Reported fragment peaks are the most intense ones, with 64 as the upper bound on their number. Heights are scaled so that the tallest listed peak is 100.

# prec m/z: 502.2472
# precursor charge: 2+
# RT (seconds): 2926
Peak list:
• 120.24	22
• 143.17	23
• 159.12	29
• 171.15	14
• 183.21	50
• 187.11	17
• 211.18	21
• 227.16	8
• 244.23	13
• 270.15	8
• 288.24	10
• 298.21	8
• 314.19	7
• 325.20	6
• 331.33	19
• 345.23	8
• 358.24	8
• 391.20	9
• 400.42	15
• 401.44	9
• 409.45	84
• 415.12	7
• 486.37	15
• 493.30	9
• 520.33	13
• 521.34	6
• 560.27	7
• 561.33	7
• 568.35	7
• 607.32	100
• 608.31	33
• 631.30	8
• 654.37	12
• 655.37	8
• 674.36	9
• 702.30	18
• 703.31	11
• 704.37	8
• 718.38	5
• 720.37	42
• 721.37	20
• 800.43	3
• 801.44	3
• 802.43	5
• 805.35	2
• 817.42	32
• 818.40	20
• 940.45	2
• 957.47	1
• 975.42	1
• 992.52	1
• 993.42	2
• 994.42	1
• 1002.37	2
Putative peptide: DAPLSELCR - confident, 98%
PTMs: none
Intensity explained: 56%
Cleavages seen: 5 of 8
Protein: Terminal nucleotidyltransferase 4B (Tent4b, Q68ED3)
Precursor neutral mass: 1002.480 Da
Peak assignments:
- 607.32: y5
- 409.45: y7^2
- 720.37: y6
- 608.31: y5 isotope
- 817.42: y7
- 159.12: a2
- 721.37: y6 isotope
- 818.40: y7 isotope
- 702.30: y6-H2O
- 187.11: b2
- 400.42: y7-H2O^2
- 520.33: y4
- 493.30: precursor-H2O^2
- 391.20: y3
- 521.34: y4 isotope
- 801.44: a8
- 800.43: y7-NH3

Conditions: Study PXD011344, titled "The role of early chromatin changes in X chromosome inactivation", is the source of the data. The analysed material came from Mus musculus. Experimental condition: strain: TX1072 female embryonic stem cell line or derived clone; material: embryonic stem cell nuclear extract; extract: anti-FLAG immunoprecipitation, on-bead digest. Proteolytic enzyme: trypsin. The measurements used Orbitrap Fusion as the mass spectrometer and HCD for fragmentation. Fragment masses are of low resolution, good to about 0.5 m/z.